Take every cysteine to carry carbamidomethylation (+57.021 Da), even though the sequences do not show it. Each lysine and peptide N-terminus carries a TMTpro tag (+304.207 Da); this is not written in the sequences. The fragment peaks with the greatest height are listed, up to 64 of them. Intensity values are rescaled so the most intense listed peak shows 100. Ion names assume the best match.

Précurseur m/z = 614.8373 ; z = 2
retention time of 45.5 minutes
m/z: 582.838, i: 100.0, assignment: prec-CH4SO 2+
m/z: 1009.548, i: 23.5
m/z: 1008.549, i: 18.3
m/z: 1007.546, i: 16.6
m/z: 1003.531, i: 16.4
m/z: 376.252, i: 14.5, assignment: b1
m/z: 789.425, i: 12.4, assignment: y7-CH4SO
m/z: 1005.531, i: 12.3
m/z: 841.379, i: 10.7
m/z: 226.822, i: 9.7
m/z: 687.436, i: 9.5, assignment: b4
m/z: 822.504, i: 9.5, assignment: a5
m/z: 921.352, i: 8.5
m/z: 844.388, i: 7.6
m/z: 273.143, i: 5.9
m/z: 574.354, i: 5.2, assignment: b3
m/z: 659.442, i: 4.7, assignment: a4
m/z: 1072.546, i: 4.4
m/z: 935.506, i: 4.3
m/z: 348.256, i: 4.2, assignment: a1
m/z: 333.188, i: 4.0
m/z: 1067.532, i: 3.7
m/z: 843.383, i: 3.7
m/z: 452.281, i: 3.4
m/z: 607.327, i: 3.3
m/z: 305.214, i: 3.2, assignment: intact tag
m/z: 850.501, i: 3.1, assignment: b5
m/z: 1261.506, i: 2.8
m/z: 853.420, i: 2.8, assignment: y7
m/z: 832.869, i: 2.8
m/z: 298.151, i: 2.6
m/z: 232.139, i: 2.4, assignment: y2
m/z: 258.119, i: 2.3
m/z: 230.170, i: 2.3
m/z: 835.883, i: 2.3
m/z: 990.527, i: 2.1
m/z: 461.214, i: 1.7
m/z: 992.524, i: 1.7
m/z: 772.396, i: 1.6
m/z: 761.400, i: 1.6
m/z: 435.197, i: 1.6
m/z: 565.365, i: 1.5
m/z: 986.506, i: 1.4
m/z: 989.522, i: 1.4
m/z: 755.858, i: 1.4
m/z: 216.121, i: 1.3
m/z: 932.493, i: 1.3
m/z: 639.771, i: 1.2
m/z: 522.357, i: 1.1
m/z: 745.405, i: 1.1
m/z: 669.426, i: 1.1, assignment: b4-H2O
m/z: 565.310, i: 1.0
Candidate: APTIYM(ox)GR - 90%
Theoretical neutral mass: 1227.6606 Da
Intensity explained: 47%
Cleavages seen: 5 of 7
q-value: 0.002
Source protein: Uncharacterized protein (Bd2778, Q6MJJ9)
Taxon: Bdellovibrio bacteriovorus
Order taken from the database: P2-T3, G7-R8

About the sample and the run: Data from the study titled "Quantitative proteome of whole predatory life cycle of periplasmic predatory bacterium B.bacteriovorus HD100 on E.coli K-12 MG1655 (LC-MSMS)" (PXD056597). Source organism: Bdellovibrio bacteriovorus HD100. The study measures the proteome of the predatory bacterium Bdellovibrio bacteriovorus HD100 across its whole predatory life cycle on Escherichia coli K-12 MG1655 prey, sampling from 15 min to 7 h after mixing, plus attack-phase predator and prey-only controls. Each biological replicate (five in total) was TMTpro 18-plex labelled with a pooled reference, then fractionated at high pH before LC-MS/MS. Experimental condition: strain: HD100 and K-12 MG1655; material: cell pellet; genotype: wild type; medium: Ca/HEPES buffer. Digestion of the proteins employed trypsin. Instrument = Orbitrap Fusion Lumos.